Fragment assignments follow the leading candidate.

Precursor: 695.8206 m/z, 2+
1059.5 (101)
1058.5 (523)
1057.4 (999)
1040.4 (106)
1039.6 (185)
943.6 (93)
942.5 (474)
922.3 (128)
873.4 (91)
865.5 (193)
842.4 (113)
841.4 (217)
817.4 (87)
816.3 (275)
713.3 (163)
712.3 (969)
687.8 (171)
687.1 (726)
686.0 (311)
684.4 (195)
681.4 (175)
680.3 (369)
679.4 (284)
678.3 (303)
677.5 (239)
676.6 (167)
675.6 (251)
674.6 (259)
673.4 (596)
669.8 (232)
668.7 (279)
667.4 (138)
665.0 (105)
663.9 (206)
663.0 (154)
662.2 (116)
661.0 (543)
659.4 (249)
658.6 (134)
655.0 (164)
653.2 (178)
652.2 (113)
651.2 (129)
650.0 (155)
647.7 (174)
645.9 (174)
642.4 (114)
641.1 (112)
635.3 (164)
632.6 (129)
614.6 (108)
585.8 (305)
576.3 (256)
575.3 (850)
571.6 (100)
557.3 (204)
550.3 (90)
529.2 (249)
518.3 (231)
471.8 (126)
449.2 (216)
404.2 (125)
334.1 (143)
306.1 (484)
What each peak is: 518.3 is y5 | 575.3 is y6 +G | 712.3 is y7 +H | 841.4 is y8 +E | 942.5 is y9 +T | 471.8 is y9^2+ | 1057.4 is y10 +D | 529.2 is y10^2+ | 585.8 is y11^2+ +I | 334.1 is b2 +(+57.02)-YI | 449.2 is b3 +D | 550.3 is b4 +T | 816.3 is b6 +EH | 873.4 is b7 +G | 557.3 is y6-H2O | 306.1 is a2 | 687.1 is precursor-H2O^2+ | 576.3 is y6 isotope | 713.3 is y7 isotope | 817.4 is b6 isotope | 842.4 is y8 isotope | 943.6 is y9 isotope | 1058.5 is y10 isotope
Best hit: (+57.02)-YIDTEHGGSQAR
Confidence: 65%
Alternatives: something unlisted (confidence 35%)

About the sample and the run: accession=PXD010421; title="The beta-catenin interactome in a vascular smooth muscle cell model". Origin (species): Rattus norvegicus. Recorded for this sample: strain: A10 (ATCC CRL-1476); material: aortic vascular smooth muscle cells; medium: high glucose DMEM with 10% fetal bovine serum; treatment: rabbit serum control pull-down; extract: immunoprecipitate eluate. Proteins were cut into peptides with trypsin. Recorded with CID fragmentation (instrument: LTQ Orbitrap Elite). Fragment tolerance: 0.5 m/z.